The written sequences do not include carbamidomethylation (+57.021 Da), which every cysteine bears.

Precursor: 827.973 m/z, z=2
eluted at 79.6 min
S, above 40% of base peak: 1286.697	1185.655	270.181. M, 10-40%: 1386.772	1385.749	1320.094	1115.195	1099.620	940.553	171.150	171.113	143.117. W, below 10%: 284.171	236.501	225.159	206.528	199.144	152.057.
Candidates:
1) AVVVTSGTTSEILLHK, very likely, 90%
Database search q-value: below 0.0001; Neutral mass: 1653.931 Da; Order not shown by the fragments: A1-V2, S6-T8, T9-L14, H15-K16
Assigned peaks:
y2 284.171
y8 940.553
y11 1185.655
y12 1286.697
y13 1385.749
b2 171.113
b3 270.181
a2 143.117
internal-VV-CO 171.150
internal-VV 199.144

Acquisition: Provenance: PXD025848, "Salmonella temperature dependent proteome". Sample species: Salmonella enterica subsp. enterica serovar Typhimurium str. 14028S. Sample conditions: strain: 14028s (NCTC 12023); genotype: wild type; material: whole cell lysate; treatment: growth temperature 20 °C; medium: LB medium. Peptides were produced with trypsin as the protease. Source instrument: Q Exactive.